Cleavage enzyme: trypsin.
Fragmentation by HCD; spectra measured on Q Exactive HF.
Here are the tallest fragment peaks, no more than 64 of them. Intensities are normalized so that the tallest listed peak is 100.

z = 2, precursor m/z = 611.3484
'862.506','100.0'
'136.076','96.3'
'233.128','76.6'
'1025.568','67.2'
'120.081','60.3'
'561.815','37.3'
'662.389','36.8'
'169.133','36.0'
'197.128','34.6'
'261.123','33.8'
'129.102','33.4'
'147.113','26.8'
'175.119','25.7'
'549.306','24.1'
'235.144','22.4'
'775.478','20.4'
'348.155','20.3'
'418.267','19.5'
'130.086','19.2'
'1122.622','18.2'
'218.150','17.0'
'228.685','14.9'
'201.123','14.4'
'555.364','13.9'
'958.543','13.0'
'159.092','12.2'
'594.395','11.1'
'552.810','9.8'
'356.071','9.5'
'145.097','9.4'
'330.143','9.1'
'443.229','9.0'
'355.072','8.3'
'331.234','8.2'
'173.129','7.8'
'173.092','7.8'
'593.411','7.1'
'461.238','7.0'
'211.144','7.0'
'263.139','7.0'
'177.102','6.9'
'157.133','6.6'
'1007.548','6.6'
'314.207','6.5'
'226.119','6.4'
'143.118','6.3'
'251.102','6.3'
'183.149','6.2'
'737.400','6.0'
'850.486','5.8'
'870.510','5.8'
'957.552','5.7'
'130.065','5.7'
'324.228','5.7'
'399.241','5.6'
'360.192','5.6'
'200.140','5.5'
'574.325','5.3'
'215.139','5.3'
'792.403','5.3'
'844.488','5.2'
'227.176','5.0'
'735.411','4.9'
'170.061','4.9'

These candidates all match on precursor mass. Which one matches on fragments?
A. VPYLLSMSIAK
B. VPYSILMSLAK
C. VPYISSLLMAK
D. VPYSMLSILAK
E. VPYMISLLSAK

VPYSILMSLAK, candidate B. The b and y ions that match come to 11 for A, 13 for B, 9 for C, 10 for D and 9 for E.

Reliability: firm
Fragment matches: 129.102 = y1-H2O | 130.086 = y1-NH3 | 136.076 = imm Y | 147.113 = y1 | 169.133 = a2 | 197.128 = b2 | 200.140 = y2-H2O | 201.123 = y2-NH3 | 218.150 = y2 | 227.176 = internal IL | 233.128 = internal PY-CO | 251.102 = internal YS | 261.123 = internal PY | 314.207 = y3-NH3 | 330.143 = internal PYS-H2O | 331.234 = y3 | 348.155 = internal PYS | 360.192 = b3 | 418.267 = y4 | 461.238 = internal PYSI | 549.306 = y5 | 552.810 = y10-H2O++ | 561.815 = y10++ | 574.325 = internal PYSIL | 662.389 = y6 | 775.478 = y7 | 844.488 = y8-H2O | 862.506 = y8 | 1025.568 = y9 | 1122.622 = y10